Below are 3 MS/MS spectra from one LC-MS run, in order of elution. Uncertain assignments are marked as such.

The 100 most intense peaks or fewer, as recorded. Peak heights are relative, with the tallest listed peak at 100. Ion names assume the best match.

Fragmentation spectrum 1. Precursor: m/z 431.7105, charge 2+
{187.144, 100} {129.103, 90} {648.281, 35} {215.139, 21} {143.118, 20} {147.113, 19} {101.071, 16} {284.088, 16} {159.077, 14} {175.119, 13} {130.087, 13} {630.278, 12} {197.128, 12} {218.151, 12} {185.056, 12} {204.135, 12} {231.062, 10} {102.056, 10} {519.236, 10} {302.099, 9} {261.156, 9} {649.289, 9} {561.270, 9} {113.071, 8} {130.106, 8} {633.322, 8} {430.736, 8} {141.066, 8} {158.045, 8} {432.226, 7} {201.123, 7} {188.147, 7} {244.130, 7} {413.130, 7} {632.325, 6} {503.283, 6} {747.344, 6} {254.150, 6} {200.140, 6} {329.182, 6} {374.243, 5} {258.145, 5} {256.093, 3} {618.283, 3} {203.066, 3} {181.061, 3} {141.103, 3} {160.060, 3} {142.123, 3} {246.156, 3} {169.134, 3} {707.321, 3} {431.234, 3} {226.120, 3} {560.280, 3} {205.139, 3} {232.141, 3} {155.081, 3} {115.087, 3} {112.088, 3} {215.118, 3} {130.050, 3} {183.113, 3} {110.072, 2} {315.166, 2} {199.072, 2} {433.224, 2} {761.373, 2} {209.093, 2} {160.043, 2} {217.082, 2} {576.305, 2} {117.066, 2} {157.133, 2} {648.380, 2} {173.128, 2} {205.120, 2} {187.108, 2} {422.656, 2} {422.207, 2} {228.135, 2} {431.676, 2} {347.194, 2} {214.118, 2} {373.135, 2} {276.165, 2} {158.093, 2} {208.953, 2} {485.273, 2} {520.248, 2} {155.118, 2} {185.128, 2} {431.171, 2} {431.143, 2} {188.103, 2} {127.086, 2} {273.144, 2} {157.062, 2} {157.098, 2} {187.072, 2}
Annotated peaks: [(102.056, "imm E"), (129.103, "y1-H2O"), (130.087, "y1-NH3"), (130.106, "y1-H2O M+1"), (147.113, "y1"), (187.144, "a2"), (188.147, "a2 M+1"), (197.128, "b2-H2O"), (200.140, "y2-H2O"), (201.123, "y2-NH3"), (215.139, "b2"), (218.151, "y2"), (329.182, "y3-H2O"), (347.194, "y3"), (373.135, "internal D(+57.02)EA"), (413.130, "internal ED(+57.02)E-H2O"), (431.143, "internal ED(+57.02)E"), (519.236, "y4"), (630.278, "y5-H2O"), (648.281, "y5"), (649.289, "y5 M+1"), (761.373, "y6")]
Peptide: TLED(+57.02)EAK, medium
Observed mass: 861.406 Da

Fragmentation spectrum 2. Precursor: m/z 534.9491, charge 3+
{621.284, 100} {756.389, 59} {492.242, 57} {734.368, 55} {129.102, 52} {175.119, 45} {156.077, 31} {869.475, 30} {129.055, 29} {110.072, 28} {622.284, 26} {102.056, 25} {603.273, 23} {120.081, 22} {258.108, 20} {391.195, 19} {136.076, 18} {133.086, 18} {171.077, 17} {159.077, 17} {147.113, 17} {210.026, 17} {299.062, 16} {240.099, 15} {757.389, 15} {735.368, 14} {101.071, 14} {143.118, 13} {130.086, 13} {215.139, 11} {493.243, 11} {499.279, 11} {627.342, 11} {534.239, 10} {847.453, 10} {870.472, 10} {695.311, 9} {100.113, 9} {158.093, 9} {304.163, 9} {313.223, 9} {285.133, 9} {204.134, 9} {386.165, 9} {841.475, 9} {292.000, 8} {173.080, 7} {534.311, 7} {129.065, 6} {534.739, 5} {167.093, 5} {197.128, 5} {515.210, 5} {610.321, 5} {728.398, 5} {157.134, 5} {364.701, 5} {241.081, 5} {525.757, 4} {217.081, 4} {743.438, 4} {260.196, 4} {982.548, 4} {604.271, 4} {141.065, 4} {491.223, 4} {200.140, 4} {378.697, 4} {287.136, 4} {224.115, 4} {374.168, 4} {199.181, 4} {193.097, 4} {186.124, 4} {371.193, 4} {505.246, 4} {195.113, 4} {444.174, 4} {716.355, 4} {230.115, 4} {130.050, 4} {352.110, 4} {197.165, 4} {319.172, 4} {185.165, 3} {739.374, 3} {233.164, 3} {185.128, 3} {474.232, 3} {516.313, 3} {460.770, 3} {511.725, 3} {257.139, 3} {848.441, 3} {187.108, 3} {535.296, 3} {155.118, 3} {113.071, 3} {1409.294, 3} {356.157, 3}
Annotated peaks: [(101.071, "imm Q"), (102.056, "imm E"), (157.134, "internal LA-CO"), (158.093, "y1-NH3"), (175.119, "y1"), (185.128, "internal LA"), (217.081, "internal SE"), (230.115, "internal AE(+57.02)-CO"), (240.099, "internal AE(+57.02)-H2O"), (258.108, "internal AE(+57.02)"), (287.136, "y2-NH3"), (304.163, "y2"), (313.223, "b3"), (371.193, "internal LAE(+57.02)"), (374.168, "y3-NH3"), (378.697, "b6++"), (386.165, "internal AE(+57.02)Q"), (391.195, "y3"), (444.174, "internal E(+57.02)QE"), (474.232, "y4-H2O"), (492.242, "y4"), (493.243, "y4 M+1"), (515.210, "internal AE(+57.02)QE"), (603.273, "y5-H2O"), (604.271, "y5-H2O M+1"), (610.321, "b5-NH3"), (621.284, "y5"), (622.284, "y5 M+1"), (627.342, "b5"), (716.355, "y6-H2O"), (728.398, "a6"), (734.368, "y6"), (735.368, "y6 M+1"), (756.389, "b6"), (757.389, "b6 M+1"), (841.475, "a7"), (847.453, "y7"), (869.475, "b7"), (870.472, "b7 M+1"), (982.548, "b8")]
Peptide: KLAE(+57.02)QELIETSER, medium
Observed mass: 1601.825 Da

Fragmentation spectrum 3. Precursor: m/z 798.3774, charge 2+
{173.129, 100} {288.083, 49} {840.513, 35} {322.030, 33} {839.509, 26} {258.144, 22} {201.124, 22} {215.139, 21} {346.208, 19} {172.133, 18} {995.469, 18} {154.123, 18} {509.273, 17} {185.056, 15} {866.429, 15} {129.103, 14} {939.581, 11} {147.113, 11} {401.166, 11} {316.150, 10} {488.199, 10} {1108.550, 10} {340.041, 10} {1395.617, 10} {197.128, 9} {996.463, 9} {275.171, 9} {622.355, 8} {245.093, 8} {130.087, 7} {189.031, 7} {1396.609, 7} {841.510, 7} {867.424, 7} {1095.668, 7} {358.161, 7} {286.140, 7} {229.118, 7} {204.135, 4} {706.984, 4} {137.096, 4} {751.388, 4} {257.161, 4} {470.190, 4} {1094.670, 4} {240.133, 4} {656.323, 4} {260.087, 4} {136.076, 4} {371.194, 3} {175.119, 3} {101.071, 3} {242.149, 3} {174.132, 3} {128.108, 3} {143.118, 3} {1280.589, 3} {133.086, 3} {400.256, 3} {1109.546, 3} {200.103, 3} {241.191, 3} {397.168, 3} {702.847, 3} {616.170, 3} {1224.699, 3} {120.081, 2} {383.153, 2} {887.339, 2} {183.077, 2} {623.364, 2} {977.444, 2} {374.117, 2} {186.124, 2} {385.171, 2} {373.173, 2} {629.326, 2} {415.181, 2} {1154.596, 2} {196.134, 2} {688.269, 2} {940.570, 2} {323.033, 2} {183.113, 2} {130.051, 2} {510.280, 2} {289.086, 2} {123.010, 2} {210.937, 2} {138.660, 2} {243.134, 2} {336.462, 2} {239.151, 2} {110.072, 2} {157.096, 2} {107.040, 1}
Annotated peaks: [(101.071, "imm Q"), (129.103, "y1-H2O"), (130.087, "y1-NH3"), (136.076, "imm Y"), (147.113, "y1"), (173.129, "a2"), (174.132, "a2 M+1"), (183.113, "b2-H2O"), (200.103, "internal AQ"), (201.124, "b2"), (215.139, "internal LE-CO"), (229.118, "internal ID"), (243.134, "internal LE"), (257.161, "y2-H2O"), (258.144, "y2-NH3"), (260.087, "internal DD(+57.02)-CO"), (275.171, "y2"), (286.140, "internal D(+57.02)L"), (288.083, "internal DD(+57.02)"), (289.086, "internal DD(+57.02) M+1"), (316.150, "b3"), (346.208, "y3"), (358.161, "internal LED"), (374.117, "internal EDE"), (397.168, "internal D(+57.02)LE-H2O"), (401.166, "internal IDD(+57.02)"), (415.181, "internal D(+57.02)LE"), (470.190, "b4-H2O"), (488.199, "b4"), (509.273, "y4"), (510.280, "y4 M+1"), (622.355, "y5"), (623.364, "y5 M+1"), (751.388, "y6"), (866.429, "y7"), (977.444, "y8-H2O"), (995.469, "y8"), (996.463, "y8 M+1"), (1108.550, "y9"), (1109.546, "y9 M+1"), (1280.589, "y10"), (1395.617, "y11"), (1396.609, "y11 M+1")]
Peptide: SIDD(+57.02)LEDELYAQK, fairly high
Molecular formula: C68H106N16O28 | Explained intensity: 60% | Observed mass: 1594.740 Da

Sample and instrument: Sample source (organism): Mus musculus. Sample conditions: material: cardiomyocytes; treatment: biotinylated CHAPIR piRNA pull-down; time: 48 h after transfection; extract: streptavidin bead pull-down, whole gel lane. For digestion, trypsin was used. Instrument | Q Exactive.